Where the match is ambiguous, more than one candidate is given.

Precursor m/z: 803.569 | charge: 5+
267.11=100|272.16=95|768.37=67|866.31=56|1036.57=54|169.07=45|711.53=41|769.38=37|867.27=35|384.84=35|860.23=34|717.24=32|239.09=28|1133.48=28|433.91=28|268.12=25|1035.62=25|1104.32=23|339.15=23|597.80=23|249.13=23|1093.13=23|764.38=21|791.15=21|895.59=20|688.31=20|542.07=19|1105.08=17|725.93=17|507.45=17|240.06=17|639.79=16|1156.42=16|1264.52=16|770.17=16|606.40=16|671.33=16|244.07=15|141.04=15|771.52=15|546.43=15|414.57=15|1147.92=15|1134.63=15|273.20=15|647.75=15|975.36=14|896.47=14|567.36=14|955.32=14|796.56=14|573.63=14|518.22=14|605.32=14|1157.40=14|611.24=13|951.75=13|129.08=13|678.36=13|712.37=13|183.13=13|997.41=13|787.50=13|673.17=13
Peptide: HEPLQPSAHHSAEPAEAGKAETSESSGSAPAVPEASAS[+79.9663]PK [90%]; HEPLQPSAHHSAEPAEAGKAETSESSGSAPAVPEAS[+79.9663]ASPK [10%]
Intensity explained: 45%
From protein: Methyl-CpG-binding protein 2 (Mecp2, Q00566)
Location: 43-82
Neutral mass: 4012.809 Da
Order taken from the database: H1-E2, P3-Q5, P6-H9, H10-S11, A12-E13, P14-A17, G18-E21, T22-A29, A31-V32, P33-S38, P39-K40
Fragment ions (top candidate):
129.08	y1-H2O
239.09	a2 or b4 2+
244.07	y2
249.13	b2-H2O
267.11	b2
384.84	y8-H3PO4 2+
433.91	y8 2+
567.36	y11 2+
605.32	b5
611.24	b11 2+
671.33	y7-H3PO4
711.53	b13 2+
725.93	b21 3+
768.37	y8-H3PO4
860.23	b8 or b16 2+
866.31	y8
867.27	y8 isotope
895.59	b17 2+
997.41	b9
1035.62	y11-H3PO4 or y22-H3PO4 2+
1036.57	y10
1133.48	y11

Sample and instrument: The sample was taken from Rattus norvegicus. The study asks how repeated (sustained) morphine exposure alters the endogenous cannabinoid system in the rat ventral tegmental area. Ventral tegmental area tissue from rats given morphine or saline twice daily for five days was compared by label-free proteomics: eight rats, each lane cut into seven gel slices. Sample conditions: strain: Sprague Dawley; material: ventral tegmental area tissue; extract: RIPA lysate, SDS-PAGE in-gel trypsin digest. Instrument | Orbitrap Fusion Lumos. MS2 resolution: low (0.5 m/z tolerance).